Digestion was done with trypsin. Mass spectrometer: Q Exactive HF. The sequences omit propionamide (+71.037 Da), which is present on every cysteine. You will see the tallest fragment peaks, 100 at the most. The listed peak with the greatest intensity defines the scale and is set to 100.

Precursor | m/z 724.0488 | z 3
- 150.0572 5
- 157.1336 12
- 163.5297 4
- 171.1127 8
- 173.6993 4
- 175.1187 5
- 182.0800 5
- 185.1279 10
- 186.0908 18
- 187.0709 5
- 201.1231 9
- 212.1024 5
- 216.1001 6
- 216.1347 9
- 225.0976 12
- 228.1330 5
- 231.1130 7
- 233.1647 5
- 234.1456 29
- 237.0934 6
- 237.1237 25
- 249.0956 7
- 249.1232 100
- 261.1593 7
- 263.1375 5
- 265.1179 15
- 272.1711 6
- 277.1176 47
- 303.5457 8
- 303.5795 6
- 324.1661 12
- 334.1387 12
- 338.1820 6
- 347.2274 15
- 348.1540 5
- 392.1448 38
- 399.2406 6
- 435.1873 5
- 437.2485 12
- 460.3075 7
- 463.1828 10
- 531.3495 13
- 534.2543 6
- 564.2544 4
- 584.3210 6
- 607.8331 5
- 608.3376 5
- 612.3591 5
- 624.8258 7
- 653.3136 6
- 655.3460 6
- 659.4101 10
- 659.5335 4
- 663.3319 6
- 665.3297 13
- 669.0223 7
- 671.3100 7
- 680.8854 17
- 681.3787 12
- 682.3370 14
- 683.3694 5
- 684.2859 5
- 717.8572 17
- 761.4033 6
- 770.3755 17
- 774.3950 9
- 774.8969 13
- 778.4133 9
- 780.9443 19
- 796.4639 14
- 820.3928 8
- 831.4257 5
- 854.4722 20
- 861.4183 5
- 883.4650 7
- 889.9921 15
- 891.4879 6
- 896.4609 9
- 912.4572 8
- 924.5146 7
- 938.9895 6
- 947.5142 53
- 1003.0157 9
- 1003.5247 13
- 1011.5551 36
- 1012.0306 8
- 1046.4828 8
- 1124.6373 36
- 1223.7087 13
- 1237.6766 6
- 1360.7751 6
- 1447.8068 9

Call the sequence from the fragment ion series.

At charge 3+, a precursor m/z of 724.0488 gives a neutral mass of 2169.125 Da.

In the y series, reading runs from the C-terminus and begins at water plus a proton (19.018):
y2 234.1456: +215.1278 = possibly K + S
y3 347.2274: +113.0818 = L/I
y4 460.3075: +113.0801 = L/I
y5 531.3495: +71.0420 = A
y6 659.4101: +128.0606 = Q
y7 796.4639: +137.0538 = H
y8 924.5146: +128.0507 = Q
y9 1011.5551: +87.0405 = S
y10 1124.6373: +113.0822 = L/I
y11 1223.7087: +99.0714 = V
y12 1360.7751: +137.0664 = H
y13 1447.8068: +87.0317 = S
Beyond the last y ion, up to the whole peptide (MH+): 722.33 = a gap, left open

b ladder, starting at 1.007 for a proton, read from the N-terminus:
b2 277.1176: +276.1103 = possibly E + F
b3 392.1448: +115.0272 = a mass that would fit D
b4 463.1828: +71.0380 = A
b? 1046.4828: +583.3000 = a gap, left open

Across the two ladders, b 463.1828 to the complement of y 1447.8068: 260.15 = possibly F + L/I

Combined: [276.1103][115.0272]A[260.15]SHVLSQHQALL[215.1278]. These steps give only the mass of each gap. I and L are not distinguished.

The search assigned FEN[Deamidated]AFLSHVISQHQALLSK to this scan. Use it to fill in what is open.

The gap of 276.1103 is FE, calculated 276.111.
The gap of 115.0272 is N[Deamidated], calculated 115.027.
The gap of 260.15 is FL, calculated 260.152.
The gap of 215.1278 is SK, calculated 215.127.
Peptide mass: 2169.122 Da (calculated).

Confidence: very strong
Explained peaks: 157.1336 = internal-AL-CO, 185.1279 = internal-AL, 187.0709 = internal-N[Deamidated]A, 201.1231 = internal-LS, 216.1347 = y2-H2O, 225.0976 = internal-SH, 233.1647 = internal-FL-CO, 234.1456 = y2, 249.1232 = a2, 261.1593 = internal-FL, 277.1176 = b2, 324.1661 = internal-SHV, 334.1387 = internal-N[Deamidated]AF, 338.1820 = internal-LSH, 347.2274 = y3, 392.1448 = b3, 435.1873 = a4, 437.2485 = internal-LSHV, 460.3075 = y4, 463.1828 = b4, 531.3495 = y5, 612.3591 = y11++, 659.4101 = y6, 680.8854 = y12++, 780.9443 = y14++, 796.4639 = y7, 820.3928 = b14++, 854.4722 = y15++, 889.9921 = y16++, 912.4572 = b16++, 924.5146 = y8, 938.9895 = y17-NH3++, 947.5142 = y17++, 1003.0157 = y18-H2O++, 1003.5247 = y18-H2O++ isotope, 1011.5551 = y9, 1012.0306 = y18++, 1046.4828 = b9, 1124.6373 = y10, 1223.7087 = y11, 1360.7751 = y12, 1447.8068 = y13